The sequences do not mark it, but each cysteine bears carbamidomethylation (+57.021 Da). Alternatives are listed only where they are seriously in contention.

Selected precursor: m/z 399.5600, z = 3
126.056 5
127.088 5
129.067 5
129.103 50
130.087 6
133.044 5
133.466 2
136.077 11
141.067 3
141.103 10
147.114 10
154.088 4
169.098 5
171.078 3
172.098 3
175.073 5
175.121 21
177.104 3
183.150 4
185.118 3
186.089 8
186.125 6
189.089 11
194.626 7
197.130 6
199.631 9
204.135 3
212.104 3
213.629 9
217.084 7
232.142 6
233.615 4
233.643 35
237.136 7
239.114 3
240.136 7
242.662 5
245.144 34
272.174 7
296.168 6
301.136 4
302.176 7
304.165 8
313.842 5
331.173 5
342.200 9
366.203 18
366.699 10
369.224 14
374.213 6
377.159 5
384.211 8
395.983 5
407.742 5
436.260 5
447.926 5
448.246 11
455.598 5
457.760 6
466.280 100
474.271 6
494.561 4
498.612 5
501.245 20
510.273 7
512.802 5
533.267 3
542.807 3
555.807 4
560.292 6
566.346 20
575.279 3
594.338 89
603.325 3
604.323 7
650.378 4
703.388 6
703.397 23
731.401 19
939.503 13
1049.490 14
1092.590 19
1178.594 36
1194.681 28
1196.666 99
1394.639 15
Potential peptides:
- RATPPAHPPPR 0.99
Modified residues: none; Elemental formula: C53H85N19O13; Calculated monoisotopic mass: 1195.6574 Da; Mass error: +0.6 ppm; Share of listed intensity explained: 42%; Backbone bonds with an ion: 6 of 10; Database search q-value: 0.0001; Protein match: Alpha-tubulin N-acetyltransferase 1 (ATAT1, Q5SQI0); Protein positions: 259-269; Protein's organism: Homo sapiens; Residues whose order the peaks leave open: R1-P4, P5-A6
Fragment assignments: 466.28: y4+ | 1196.67: prec+ | 594.34: b6+ | 233.64: y4++ | 175.12: y1+ | 566.35: a6+ | 731.40: b7+ | 366.20: b7++ | 369.22: y3+ | 213.63: b4++ | 302.18: y5++ | 272.17: y2+ | 185.12: y3++

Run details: Material from Homo sapiens was analysed. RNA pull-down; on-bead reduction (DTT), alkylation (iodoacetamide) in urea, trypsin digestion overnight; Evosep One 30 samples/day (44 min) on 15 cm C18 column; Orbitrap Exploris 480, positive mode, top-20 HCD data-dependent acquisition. The protein sample was treated with trypsin for digestion. Instrument | Orbitrap Exploris 480. Fragment peaks have been charge-reduced to 1+ wherever their charge could be determined.